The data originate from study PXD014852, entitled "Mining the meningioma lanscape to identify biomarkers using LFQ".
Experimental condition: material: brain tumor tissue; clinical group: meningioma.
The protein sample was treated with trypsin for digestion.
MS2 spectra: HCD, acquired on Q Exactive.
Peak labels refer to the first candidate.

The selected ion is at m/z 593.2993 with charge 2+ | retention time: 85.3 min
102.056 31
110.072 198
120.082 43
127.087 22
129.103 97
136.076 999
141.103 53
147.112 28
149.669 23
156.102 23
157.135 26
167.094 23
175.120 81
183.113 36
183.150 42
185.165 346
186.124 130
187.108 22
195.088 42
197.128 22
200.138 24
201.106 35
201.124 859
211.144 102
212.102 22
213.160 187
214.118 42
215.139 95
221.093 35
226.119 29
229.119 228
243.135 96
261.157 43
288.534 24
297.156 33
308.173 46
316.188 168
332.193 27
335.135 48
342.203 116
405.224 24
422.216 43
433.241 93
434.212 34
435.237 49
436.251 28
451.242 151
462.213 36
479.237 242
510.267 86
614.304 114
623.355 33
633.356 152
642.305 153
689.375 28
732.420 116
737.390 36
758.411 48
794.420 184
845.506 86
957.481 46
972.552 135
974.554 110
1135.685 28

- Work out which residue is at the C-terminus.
  Serine, i.e. S.

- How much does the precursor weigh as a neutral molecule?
  A neutral mass of 1184.584 Da follows from (m/z − 1.00728) × 2.

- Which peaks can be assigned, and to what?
  316.188 y3 +PLS; 510.267 y5 +GH; 623.355 y6 +L; 737.390 y7 +N; 794.420 y8 +G; 957.481 y9 +Y; 479.237 y9++; 229.119 b2 +DL; 435.237 y4-H2O; 201.124 a2; 167.094 int(GH-CO); 183.150 int(PL-CO); 195.088 int(GH); 211.144 int(PL); 221.093 int(YG); 308.173 int(LGH); 335.135 int(YGN); 405.224 int(LGHP); 422.216 int(NLGH); 110.072 H immonium; 136.076 Y immonium

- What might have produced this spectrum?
  DLYGNLGHPLS, probability 0.99

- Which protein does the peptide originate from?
  Deaminated glutathione amidase (NIT1, Q86X76), residues 317 to 327.

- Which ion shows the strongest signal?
  It is Y immonium at m/z 136.076: the immonium ion of tyrosine.

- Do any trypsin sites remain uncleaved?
  No missed cleavages.